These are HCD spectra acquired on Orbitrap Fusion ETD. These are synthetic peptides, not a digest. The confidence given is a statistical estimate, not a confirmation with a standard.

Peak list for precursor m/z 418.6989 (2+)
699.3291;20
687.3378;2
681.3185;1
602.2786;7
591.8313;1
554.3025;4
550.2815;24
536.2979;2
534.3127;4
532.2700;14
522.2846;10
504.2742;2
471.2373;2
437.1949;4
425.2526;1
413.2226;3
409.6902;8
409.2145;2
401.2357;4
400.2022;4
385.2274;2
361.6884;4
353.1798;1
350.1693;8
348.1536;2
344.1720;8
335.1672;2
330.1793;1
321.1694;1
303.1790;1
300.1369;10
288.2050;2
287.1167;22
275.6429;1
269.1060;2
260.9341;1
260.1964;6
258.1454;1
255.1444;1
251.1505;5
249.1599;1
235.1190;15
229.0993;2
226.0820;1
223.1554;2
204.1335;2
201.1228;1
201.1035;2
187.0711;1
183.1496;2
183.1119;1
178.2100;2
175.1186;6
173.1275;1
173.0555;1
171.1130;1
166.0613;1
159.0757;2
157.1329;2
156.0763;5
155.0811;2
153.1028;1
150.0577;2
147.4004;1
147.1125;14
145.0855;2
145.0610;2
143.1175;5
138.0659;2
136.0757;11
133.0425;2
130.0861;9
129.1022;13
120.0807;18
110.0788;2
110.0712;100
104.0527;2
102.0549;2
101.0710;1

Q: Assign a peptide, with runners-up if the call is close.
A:
1. HPMALHM - almost certain

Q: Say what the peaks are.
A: 150.0577 = y1 +M; 287.1167 = y2 +H; 400.2022 = y3 +L; 471.2373 = y4 +A; 602.2786 = y5 +M; 699.3291 = y6 +P; 350.1693 = y6++; 235.1190 = b2 +HP; 437.1949 = b4 +MA; 550.2815 = b5 +L; 275.6429 = b5++; 687.3378 = b6 +H; 344.1720 = b6++; 269.1060 = y2-H2O; 532.2700 = b5-H2O; 335.1672 = b6-H2O++; 522.2846 = a5; 409.6902 = prec-H2O++; 201.1035 = internal-PM-CO; 223.1554 = internal-LH-CO; 229.0993 = internal-PM; 251.1505 = internal-LH; 300.1369 = internal-PMA; 413.2226 = internal-PMAL; 104.0527 = M immonium; 110.0712 = H immonium

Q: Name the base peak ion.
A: m/z 110.0712 represents H immonium, namely the immonium ion of histidine.

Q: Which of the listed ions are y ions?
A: y1, y2, y3, y4, y5 and y6.

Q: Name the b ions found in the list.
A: b2, b4, b5 and b6.